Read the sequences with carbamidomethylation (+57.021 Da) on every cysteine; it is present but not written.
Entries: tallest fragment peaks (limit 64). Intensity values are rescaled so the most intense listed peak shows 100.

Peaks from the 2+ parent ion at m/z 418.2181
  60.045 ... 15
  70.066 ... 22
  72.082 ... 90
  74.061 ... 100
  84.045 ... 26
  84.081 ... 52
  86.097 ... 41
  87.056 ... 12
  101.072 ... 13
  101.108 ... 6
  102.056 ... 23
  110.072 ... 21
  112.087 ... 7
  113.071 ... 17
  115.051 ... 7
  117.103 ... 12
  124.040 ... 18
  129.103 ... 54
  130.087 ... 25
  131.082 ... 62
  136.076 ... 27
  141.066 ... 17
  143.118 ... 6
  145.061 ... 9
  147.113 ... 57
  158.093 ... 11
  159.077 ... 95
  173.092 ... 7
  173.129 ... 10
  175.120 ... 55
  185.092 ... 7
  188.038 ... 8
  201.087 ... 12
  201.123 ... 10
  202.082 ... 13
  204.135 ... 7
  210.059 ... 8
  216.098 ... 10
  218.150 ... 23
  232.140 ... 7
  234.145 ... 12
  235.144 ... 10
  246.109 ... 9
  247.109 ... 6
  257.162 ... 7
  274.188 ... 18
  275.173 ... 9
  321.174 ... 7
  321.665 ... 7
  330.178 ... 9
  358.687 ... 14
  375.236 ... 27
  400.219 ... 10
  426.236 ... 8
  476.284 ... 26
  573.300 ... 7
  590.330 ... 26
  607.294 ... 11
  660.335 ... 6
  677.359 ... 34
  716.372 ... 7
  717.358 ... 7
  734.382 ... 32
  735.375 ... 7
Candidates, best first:
#1 TGSNTTVR (confidence 99%)
Calculated mass: 834.4195 Da
Explained intensity: 55%
Source protein: Stress-induced protein 1 (sip-1, Q20363)
Location: 127-134
Precursor neutral mass: 834.422 Da
Annotated peaks:
  60.045 ... 15 Imm-S
  70.066 ... 22 ?
  72.082 ... 90 Imm-V
  74.061 ... 100 a1
  84.045 ... 26 ?
  84.081 ... 52 ?
  86.097 ... 41 ?
  87.056 ... 12 Imm-N
  101.072 ... 13 ?
  101.108 ... 6 ?
  102.056 ... 23 ?
  110.072 ... 21 ?
  112.087 ... 7 Imm-R-NH3
  113.071 ... 17 ?
  115.051 ... 7 ?
  117.103 ... 12 ?
  124.040 ... 18 ?
  129.103 ... 54 ?
  130.087 ... 25 ?
  131.082 ... 62 a2
  136.076 ... 27 ?
  141.066 ... 17 b2-H2O
  143.118 ... 6 ?
  145.061 ... 9 internal GS
  147.113 ... 57 ?
  158.093 ... 11 y1-NH3
  159.077 ... 95 b2
  173.092 ... 7 ?
  173.129 ... 10 internal TV-CO
  175.120 ... 55 y1
  185.092 ... 7 ?
  188.038 ... 8 ?
  201.087 ... 12 ?
  201.123 ... 10 internal TV
  202.082 ... 13 internal SN
  204.135 ... 7 ?
  210.059 ... 8 ?
  216.098 ... 10 internal NT
  218.150 ... 23 ?
  232.140 ... 7 ?
  234.145 ... 12 ?
  235.144 ... 10 ?
  246.109 ... 9 b3
  247.109 ... 6 ?
  257.162 ... 7 y2-NH3
  274.188 ... 18 y2
  275.173 ... 9 ?
  321.174 ... 7 ?
  321.665 ... 7 ?
  330.178 ... 9 y6-H2O 2+
  358.687 ... 14 y7-H2O 2+
  375.236 ... 27 y3
  400.219 ... 10 ?
  426.236 ... 8 ?
  476.284 ... 26 y4
  573.300 ... 7 y5-NH3
  590.330 ... 26 y5
  607.294 ... 11 ?
  660.335 ... 6 y6-NH3
  677.359 ... 34 y6
  716.372 ... 7 y7-H2O
  717.358 ... 7 y7-NH3
  734.382 ... 32 y7
  735.375 ... 7 ?

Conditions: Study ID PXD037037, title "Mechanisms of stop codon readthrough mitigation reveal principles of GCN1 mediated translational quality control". Species in the dataset: Caenorhabditis elegans and Homo sapiens. The protease here was trypsin. The spectra come from Q Exactive HF, and fragmentation was by HCD.